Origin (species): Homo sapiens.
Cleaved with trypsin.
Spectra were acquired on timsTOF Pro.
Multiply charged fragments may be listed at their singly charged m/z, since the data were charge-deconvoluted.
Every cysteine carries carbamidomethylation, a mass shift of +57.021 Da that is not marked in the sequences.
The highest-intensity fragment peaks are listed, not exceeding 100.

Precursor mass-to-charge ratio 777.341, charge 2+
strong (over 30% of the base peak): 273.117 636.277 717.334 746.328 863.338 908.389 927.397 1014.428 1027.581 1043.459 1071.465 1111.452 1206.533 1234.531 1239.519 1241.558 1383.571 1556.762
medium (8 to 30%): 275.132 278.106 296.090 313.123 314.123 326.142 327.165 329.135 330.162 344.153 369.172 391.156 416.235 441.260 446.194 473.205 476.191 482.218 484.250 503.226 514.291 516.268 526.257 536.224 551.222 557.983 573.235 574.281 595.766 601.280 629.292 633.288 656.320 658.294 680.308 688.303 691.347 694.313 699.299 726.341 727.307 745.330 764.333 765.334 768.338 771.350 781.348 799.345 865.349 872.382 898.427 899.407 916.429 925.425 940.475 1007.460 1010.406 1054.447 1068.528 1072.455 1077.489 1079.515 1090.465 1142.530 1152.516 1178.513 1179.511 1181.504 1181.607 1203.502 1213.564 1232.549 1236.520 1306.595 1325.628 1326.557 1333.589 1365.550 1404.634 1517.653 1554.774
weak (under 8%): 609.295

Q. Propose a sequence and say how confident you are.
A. AVGSGATFSHYYYM
Confidence in the match: 99%

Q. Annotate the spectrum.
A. 313.123 y2; 476.191 y3; 526.257 b7-H2O; 691.347 b8; 768.338 precursor-H2O(2+); 863.338 y6; 1010.406 y7; 1111.452 y8; 1213.564 a12; 1239.519 y10; 1241.558 b12; 1326.557 y11; 1365.550 y12-H2O; 1383.571 y12; 1404.634 b13